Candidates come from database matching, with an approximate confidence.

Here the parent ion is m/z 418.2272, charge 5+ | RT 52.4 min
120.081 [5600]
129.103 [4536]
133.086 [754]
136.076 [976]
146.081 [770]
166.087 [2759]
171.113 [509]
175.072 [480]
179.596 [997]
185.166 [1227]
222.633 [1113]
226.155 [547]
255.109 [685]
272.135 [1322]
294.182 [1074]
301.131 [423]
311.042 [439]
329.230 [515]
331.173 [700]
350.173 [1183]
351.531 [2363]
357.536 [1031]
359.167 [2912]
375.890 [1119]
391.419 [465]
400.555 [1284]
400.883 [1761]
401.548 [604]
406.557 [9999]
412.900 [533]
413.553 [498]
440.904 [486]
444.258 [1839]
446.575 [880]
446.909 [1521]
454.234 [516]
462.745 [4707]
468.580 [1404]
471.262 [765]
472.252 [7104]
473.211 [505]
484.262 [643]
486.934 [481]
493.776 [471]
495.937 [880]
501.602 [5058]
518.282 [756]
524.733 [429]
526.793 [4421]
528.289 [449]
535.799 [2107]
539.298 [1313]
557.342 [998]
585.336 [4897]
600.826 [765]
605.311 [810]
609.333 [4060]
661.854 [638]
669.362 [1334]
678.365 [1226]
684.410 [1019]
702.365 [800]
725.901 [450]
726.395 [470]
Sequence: DRSLLVADPRRC(cam)EPKKF
How sure: very high
Mods: carbamidomethylation on C12
Formula: C90H151N29O26S
Calculated monoisotopic mass: 2086.1106 Da
Mass error: -5.2 ppm
Share of listed intensity explained: 54%
Bond coverage: 9 of 16
Peptide ends: one end was not made by the enzyme
Residues whose order the peaks leave open: D1-R2, A7-D8, R10-K15
Fragment ions: 406.557 [y9+++], 472.252 [b4], 120.081 [F immonium], 501.602 [y12+++], 585.336 [b5], 609.333 [y9++], 359.167 [b3], 166.087 [y1], 444.258 [a4], 468.580 [y11+++], 272.135 [b2], 539.298 [y13+++], 294.182 [y2], 684.410 [b6], 557.342 [a5], 702.365 [y11++], 600.826 [y9-NH3++], 331.173 [a3], 255.109 [b2-NH3], 484.262 [b9++], 226.155 [int(PK)], 171.113 [int(VA)]

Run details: Origin (species): Trichoplusia ni. Sample conditions: strain: High Five cells; material: purified recombinant human UBR4/KCMF1/CALM1 complex with copurified insect proteins; extract: HisTrap affinity and size-exclusion purification. Proteins were subjected to digestion with Asp-N. Setup: Orbitrap Exploris 480, HCD.